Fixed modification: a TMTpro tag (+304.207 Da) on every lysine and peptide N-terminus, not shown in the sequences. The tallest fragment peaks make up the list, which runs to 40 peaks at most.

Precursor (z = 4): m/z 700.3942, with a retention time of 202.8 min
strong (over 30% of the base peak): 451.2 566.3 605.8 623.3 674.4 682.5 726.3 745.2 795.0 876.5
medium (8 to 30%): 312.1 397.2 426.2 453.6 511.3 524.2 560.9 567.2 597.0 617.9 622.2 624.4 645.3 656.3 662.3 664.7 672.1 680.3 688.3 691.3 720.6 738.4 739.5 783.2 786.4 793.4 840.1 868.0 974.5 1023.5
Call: M[Oxidation]DLILDVNIQIYPVDLGDK (99%)
PTMs: oxidation on M1; Chemical formula: C114[13C]14H210N24[15N]4O38S; Theoretical neutral mass: 2797.5433 Da; Bond coverage: 12 of 18; From protein: DNA-directed RNA polymerases I, II, and III subunit RPABC3 (Polr2h, Q923G2); Location: 37-55
Annotated peaks: y(1) 451.2, y(2) 566.3, y(3) 623.3, y(3)^2+ 312.1, y(5)^2+ 426.2, y(7)^2+ 524.2, y(8)^2+ 605.8, y(10)^2+ 726.3, y(11)^2+ 783.2, y(12)^2+ 840.1, b(3) 680.3, b(4) 793.4, b(9)^2+ 674.4, b(10)^2+ 738.4, b(11)^2+ 795.0, b(12)^2+ 876.5, b(14)^2+ 974.5, y(9)^2+ or b(3)-H2O 662.3, y(3) iso1 624.4

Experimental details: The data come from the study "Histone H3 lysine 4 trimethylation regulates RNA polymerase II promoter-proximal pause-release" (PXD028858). The sample comes from Mus musculus. Conditions of this sample: strain: E14 embryonic stem cells, DPY30-mAID; material: cells; extract: immunoprecipitate; mixed conditions: vehicle (DMSO) 0 h and auxin 8 h; anti-RNA polymerase II and IgG control pull-downs. Protein cleavage by trypsin. The instrument was Orbitrap Fusion Lumos, and the fragmentation method was CID. Fragment m/z values are accurate only to about 0.5.